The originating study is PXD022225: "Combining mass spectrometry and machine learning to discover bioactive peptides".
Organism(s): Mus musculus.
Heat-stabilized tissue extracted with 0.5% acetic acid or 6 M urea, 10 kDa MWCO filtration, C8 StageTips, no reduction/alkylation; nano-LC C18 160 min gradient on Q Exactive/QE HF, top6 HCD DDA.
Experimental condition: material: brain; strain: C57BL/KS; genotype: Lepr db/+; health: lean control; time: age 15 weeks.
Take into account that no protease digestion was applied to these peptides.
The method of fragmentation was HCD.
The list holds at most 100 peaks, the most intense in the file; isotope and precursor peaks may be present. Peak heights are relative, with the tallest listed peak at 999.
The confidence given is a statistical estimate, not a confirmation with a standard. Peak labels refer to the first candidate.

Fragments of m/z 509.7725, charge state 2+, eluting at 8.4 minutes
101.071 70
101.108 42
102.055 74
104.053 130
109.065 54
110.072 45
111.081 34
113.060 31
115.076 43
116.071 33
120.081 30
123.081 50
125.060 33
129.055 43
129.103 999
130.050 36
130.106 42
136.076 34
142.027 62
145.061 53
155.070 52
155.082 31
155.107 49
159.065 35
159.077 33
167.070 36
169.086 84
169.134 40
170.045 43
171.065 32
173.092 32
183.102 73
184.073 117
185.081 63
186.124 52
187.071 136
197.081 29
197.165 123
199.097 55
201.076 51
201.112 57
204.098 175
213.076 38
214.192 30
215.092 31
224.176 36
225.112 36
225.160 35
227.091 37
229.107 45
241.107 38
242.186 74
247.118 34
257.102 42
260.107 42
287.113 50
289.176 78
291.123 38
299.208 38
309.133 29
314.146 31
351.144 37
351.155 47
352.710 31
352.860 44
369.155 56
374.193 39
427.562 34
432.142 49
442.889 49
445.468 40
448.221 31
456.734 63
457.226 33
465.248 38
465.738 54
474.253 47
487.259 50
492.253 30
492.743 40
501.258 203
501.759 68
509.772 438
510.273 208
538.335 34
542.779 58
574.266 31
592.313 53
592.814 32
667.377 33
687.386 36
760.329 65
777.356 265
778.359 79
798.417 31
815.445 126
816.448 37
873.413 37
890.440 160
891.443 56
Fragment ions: 204.10: y2; 777.36: y7; 890.44: y8; 242.19: b2; 299.21: b3; 687.39: b6; 815.45: b7; 465.25: b8(2+); 187.07: y2-NH3; 314.15: y3-H2O; 760.33: y7-NH3; 873.41: y8-NH3; 224.18: b2-H2O; 225.16: b2-NH3; 538.34: b5-H2O; 798.42: b7-NH3; 456.73: b8-NH3(2+); 101.11: a1; 214.19: a2; 501.26: p-NH3(2+); 509.77: p(2+); 101.07: Q immonium; 102.06: E immonium; 104.05: M immonium; 501.76: p-NH3(2+)+i; 510.27: p(2+)+i; 778.36: y7+i; 816.45: b7+i; 891.44: y8+i
Ranking:
1. KIGKEMQNA (very strong)
PTMs: none | Chemical formula: C42H75N13O14S | Error: +2.7 ppm | Backbone bonds with an ion: 6 of 8